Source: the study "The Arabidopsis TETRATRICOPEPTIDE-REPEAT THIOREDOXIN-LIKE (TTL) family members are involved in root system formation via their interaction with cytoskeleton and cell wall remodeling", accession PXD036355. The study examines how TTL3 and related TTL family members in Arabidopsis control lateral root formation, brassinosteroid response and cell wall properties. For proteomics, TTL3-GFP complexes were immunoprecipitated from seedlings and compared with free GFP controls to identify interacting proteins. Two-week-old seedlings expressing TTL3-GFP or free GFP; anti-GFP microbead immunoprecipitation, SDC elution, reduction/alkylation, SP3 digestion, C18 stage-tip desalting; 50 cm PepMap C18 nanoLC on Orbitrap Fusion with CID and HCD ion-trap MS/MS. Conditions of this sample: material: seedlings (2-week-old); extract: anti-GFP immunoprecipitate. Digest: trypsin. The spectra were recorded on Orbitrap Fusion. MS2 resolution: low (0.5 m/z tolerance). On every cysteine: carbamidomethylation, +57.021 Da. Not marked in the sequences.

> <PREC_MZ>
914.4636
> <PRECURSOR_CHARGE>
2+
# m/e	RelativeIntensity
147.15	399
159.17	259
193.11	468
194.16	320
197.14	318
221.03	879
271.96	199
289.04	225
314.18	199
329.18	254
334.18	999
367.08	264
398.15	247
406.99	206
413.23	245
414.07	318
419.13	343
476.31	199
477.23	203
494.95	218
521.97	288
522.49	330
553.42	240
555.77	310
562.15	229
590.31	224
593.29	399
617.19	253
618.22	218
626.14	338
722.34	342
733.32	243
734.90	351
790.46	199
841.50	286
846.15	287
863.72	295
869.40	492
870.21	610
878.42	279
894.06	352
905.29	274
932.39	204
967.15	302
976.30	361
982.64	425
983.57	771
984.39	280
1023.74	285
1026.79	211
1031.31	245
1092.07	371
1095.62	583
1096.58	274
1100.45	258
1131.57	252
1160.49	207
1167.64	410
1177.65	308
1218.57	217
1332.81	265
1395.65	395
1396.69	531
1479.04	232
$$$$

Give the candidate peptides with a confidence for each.
GYLVNDAIIFEAEM[Oxidation]VK
Match confidence: near certain

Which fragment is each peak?
y1: 147.15
a2: 193.11
b2: 221.03
b3: 334.18
y5: 593.29
y6: 722.34
b7: 733.32
y7: 869.40
precursor-H2O 2+: 905.29
y8: 982.64
y9: 1095.62
y9 M+1: 1096.58
b11-NH3: 1218.57
y12: 1395.65